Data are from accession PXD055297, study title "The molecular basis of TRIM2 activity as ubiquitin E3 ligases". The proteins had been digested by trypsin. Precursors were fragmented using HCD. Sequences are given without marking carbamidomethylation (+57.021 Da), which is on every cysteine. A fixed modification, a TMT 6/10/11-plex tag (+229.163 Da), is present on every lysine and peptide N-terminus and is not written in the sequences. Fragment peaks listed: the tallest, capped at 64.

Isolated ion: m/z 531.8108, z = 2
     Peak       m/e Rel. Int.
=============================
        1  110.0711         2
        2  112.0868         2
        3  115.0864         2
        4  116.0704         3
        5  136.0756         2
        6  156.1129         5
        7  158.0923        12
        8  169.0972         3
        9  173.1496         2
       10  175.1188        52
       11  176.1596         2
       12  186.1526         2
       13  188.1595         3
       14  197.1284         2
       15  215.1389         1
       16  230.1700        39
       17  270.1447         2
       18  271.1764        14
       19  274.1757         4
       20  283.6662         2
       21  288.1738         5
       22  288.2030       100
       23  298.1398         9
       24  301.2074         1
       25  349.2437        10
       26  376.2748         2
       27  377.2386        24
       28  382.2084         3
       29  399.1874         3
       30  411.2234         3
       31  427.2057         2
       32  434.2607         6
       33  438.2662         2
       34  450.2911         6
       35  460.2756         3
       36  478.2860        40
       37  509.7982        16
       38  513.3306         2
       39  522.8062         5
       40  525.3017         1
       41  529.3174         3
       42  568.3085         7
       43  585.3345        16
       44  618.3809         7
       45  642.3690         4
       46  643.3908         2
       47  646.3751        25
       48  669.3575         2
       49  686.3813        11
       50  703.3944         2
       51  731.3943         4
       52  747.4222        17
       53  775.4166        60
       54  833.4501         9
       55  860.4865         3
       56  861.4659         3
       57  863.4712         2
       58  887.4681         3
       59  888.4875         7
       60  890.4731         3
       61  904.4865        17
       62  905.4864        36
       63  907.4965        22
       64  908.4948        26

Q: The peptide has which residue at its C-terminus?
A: Arginine, R.

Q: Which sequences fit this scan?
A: FTPAELR (fairly high)

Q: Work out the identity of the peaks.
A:
175.12	y1
288.20	y2
585.33	y5
686.38	y6
377.24	b1
478.29	b2
646.38	b4
775.42	b5
158.09	y1-17
271.18	y2-17
568.31	y5-17
669.36	y6-17
460.28	b2-18
349.24	a1
450.29	a2
618.38	a4
747.42	a5
522.81	precursor-18^2+
169.10	internal PA
270.14	internal TPA
298.14	internal PAE
399.19	internal TPAE
411.22	internal PAEL
112.09	imm. R-17
230.17	cleaved tag